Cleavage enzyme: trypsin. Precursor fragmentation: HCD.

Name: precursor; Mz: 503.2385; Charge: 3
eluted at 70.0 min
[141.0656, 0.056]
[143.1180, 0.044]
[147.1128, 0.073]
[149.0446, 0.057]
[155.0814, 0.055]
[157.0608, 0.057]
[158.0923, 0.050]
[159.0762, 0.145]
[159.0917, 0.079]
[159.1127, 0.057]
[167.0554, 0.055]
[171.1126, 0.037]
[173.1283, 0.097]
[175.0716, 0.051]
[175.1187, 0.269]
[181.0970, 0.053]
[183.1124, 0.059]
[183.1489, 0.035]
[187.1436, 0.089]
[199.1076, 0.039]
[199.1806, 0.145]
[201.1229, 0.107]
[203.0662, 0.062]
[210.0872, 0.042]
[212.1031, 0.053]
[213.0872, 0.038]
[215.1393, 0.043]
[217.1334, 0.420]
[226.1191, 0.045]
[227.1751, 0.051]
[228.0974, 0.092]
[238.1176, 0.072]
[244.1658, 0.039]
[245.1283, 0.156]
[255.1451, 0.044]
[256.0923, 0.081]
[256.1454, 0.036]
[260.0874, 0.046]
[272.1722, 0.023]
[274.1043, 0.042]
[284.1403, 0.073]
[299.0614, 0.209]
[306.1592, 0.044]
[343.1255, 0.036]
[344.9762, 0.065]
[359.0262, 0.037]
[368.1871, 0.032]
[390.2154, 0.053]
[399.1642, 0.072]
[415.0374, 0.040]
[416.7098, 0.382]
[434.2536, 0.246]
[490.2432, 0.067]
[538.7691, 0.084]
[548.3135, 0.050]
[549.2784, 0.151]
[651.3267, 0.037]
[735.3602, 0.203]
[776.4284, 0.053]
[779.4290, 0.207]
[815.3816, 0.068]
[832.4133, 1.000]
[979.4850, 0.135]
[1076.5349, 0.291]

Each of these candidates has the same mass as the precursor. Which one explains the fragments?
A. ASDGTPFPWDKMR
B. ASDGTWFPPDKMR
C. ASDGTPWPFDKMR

A, namely ASDGTPFPWDKMR.

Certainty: confident, 99%
Annotated peaks:
141.0656 b2-H2O
158.0923 y1-NH3
159.0762 b2
159.0917 imm(W)
171.1126 TP-CO internal
175.0716 SD-CO internal
175.1187 y1
181.0970 TP-H2O internal
199.1076 TP internal
203.0662 SD internal
217.1334 PF-CO internal
245.1283 PF internal
256.0923 b3-H2O
256.1454 PW-CO internal
260.0874 SDG internal
274.1043 b3
284.1403 PW internal
306.1592 y2
368.1871 y5++
399.1642 PWD internal
416.7098 y6++
434.2536 y3
490.2432 y7++
538.7691 y8++
549.2784 y4
735.3602 y5
815.3816 y6-NH3
832.4133 y6
979.4850 y7
1076.5349 y8